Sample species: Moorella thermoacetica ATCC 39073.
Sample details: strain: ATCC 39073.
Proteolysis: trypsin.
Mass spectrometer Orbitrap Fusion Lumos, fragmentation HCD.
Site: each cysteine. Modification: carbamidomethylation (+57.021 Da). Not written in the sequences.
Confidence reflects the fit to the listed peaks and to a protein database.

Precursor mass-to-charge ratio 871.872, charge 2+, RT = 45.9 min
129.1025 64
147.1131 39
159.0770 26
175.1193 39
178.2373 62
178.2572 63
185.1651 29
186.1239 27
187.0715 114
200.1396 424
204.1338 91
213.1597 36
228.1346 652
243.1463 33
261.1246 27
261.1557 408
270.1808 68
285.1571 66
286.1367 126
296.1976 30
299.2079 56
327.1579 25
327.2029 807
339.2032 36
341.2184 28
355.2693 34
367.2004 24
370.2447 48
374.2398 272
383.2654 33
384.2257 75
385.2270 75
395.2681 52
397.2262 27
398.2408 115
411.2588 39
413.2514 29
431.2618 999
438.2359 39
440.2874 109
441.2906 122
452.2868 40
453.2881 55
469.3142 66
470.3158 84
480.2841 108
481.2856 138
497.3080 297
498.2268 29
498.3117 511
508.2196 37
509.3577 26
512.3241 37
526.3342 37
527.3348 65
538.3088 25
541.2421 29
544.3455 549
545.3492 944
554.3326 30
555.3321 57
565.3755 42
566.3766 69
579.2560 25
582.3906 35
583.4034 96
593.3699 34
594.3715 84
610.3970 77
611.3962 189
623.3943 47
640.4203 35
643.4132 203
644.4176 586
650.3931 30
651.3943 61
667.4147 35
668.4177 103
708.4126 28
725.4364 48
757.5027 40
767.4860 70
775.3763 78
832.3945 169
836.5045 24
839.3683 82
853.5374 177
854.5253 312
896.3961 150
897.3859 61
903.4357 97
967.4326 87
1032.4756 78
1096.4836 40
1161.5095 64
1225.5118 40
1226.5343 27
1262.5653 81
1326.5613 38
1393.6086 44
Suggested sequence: DAVMTEEAGPYAGM[+15.9949]ER (90%)
Mods: oxidation on M14
Chemical formula: C71H111N19O28S2
Intensity explained: 11%
Bond coverage: 11 of 15
Precursor neutral mass: 1741.729 Da
Order not fixed by the main ion series: D1-A2, P10-Y11, G13-E15
Ion assignments:
175.12  y1 +R
508.22  y4 +GM[+15.9949]E
579.26  y5 +A
839.37  y7 +PY
896.40  y8 +G
967.43  y9 +A
1096.48  y10 +E
1225.51  y11 +E
1326.56  y12 +T
187.07  b2 +DA
286.14  b3 +V
775.38  y7-CH4SO
832.39  y8-CH4SO
903.44  y9-CH4SO
1032.48  y10-CH4SO
1262.57  y12-CH4SO
1393.61  y13-CH4SO
159.08  a2